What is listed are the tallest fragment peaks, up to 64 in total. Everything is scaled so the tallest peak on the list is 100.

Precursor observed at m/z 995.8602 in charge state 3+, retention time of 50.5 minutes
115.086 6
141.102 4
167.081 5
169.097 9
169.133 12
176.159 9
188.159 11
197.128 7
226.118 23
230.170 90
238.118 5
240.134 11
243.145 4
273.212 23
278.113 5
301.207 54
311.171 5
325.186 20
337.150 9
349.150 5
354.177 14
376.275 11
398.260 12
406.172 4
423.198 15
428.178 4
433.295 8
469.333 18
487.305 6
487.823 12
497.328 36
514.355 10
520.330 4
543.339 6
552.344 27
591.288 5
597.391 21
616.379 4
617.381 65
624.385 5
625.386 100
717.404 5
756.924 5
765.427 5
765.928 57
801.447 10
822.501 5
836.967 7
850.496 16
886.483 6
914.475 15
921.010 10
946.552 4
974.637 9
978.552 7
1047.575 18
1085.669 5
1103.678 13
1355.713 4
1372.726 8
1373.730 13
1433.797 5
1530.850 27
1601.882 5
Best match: [+229.1629]-APVQPQQS[+79.9663]PAAAPGGTDEK[+229.1629]PSGK[+229.1629]
Match confidence: 99%
Precursor mass error: +0.4 ppm | Explained intensity: 84% | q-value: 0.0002 | Source protein: 26S proteasome non-ATPase regulatory subunit 2 (PSMD2, Q13200) | Residues: 9-31 | Order taken from the database: P5-Q6, P9-A10, G14-D17
Assigned peaks: 141.102 is internal PA-CO, 169.097 is internal PA, 169.133 is internal PV-CO, 197.128 is internal PV, 226.118 is internal QP, 230.170 is tag ion, 240.134 is internal PAA, 273.212 is a1, 301.207 is b1, 311.171 is internal PAAA, 325.186 is internal PVQ, 354.177 is internal QPQ, 376.275 is y1, 398.260 is b2, 428.178 is internal PGGTD, 433.295 is y2, 469.333 is a3, 487.305 is internal EK[+229.1629], 487.823 is y5 2+, 497.328 is b3, 520.330 is y3, 543.339 is y6-H2O 2+, 552.344 is y6 2+, 597.391 is a4, 617.381 is y4, 625.386 is b4, 717.404 is y10 2+, 756.924 is y11-H2O 2+, 765.928 is y11 2+, 801.447 is y12 2+, 822.501 is a6, 836.967 is y13 2+, 850.496 is b6, 921.010 is y15 2+, 974.637 is y5, 978.552 is b7, 1047.575 is b8-H3PO4, 1085.669 is y6-H2O, 1103.678 is y6, 1433.797 is y10, 1530.850 is y11, 1601.882 is y12

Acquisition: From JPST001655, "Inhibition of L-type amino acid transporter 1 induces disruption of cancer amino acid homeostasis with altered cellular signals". Taxon: Homo sapiens. Conditions of this sample: material: biliary tract cancer cells; strain: KKU-213; time: 30 min; extract: Fe(III)-IMAC phosphopeptide enrichment. The protein sample was treated with trypsin for digestion. The instrument used was Q Exactive.